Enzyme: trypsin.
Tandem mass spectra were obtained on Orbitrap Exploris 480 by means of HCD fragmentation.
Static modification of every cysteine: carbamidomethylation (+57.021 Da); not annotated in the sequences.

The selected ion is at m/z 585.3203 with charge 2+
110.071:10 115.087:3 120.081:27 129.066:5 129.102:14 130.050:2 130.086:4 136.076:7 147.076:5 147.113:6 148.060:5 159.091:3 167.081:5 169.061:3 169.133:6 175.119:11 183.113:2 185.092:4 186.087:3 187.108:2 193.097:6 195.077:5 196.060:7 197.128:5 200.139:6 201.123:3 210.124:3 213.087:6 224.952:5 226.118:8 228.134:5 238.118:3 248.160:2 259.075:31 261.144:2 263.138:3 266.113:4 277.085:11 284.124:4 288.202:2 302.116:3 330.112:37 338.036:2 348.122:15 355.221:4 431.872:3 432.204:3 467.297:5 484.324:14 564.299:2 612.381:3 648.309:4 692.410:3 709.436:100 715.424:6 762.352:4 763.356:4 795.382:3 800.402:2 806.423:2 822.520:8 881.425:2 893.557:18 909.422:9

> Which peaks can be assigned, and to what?
ion	m/z
internal PV-CO	169.133
y1+	175.119
internal PV	197.128
b2-CH4SO+	213.087
internal PQ	226.118
b2-H2O+	259.075
b2+	277.085
b3-CH4SO+	284.124
y2+	288.202
b3-H2O+	330.112
b3+	348.122
y6++	355.221
y4-NH3+	467.297
y4+	484.324
y5+	612.381
y6-NH3+	692.410
y6+	709.436
y7+	822.520
y8+	893.557

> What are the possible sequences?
{"EM(+15.99)ALPQPVIR": 0.99}